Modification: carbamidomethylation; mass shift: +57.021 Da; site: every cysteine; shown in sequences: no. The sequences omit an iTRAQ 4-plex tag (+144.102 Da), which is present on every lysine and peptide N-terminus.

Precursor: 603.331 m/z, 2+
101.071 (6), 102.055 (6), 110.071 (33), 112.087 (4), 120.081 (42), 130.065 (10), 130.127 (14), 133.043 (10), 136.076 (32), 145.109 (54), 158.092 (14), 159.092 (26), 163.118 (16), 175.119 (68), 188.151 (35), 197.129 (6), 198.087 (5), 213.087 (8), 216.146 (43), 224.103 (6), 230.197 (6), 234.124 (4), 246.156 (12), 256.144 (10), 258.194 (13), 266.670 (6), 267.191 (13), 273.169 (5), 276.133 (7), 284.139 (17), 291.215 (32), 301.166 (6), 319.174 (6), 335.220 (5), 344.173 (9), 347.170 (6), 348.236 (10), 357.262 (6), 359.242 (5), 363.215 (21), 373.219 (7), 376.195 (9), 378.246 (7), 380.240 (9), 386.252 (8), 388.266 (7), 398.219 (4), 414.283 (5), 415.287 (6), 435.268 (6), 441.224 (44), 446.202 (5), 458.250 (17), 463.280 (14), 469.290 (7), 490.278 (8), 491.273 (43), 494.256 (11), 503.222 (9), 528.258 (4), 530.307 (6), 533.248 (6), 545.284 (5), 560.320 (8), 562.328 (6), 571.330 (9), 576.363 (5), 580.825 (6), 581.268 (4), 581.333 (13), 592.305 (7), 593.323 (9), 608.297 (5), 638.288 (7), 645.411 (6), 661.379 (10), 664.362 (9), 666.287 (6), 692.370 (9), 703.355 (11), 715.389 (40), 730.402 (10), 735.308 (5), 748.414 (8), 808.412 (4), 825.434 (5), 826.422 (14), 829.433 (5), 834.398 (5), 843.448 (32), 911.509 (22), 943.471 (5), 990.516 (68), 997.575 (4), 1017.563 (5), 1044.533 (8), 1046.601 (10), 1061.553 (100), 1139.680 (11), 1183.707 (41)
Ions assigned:
y(1) 175.119
y(3) 458.250
y(4) 545.284
y(6) 715.389
y(7) 843.448
y(8) 990.516
b(1) 216.146
b(2) 363.215
b(3) 491.273
b(5) 661.379
b(6) 748.414
y(1)-NH3 158.092
y(2)-NH3 344.173
y(3)-NH3 441.224
y(4)-NH3 528.258
y(7)-H2O 825.434
y(7)-NH3 826.422
b(6)-H2O 730.402
a(1) 188.151
a(2) 335.220
a(3) 463.280
internal-PW-CO 256.144
internal-FQ 276.133
internal-PW 284.139
Imm-Q 101.071
Imm-R-NH3 112.087
Imm-F 120.081
Imm-W 159.092
whole tag 145.109
Plausible peptides:
1. AFQLGSPWR: 0.50
2. AFQIGSPWR: 0.50
Precursor neutral mass: 1204.647 Da

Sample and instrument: The biological material was derived from Mus musculus. Sample conditions: material: sperm; itraq mix: Cmtm4 knockout and wild type. The protein sample was treated with trypsin for digestion. Spectra were acquired on Q Exactive.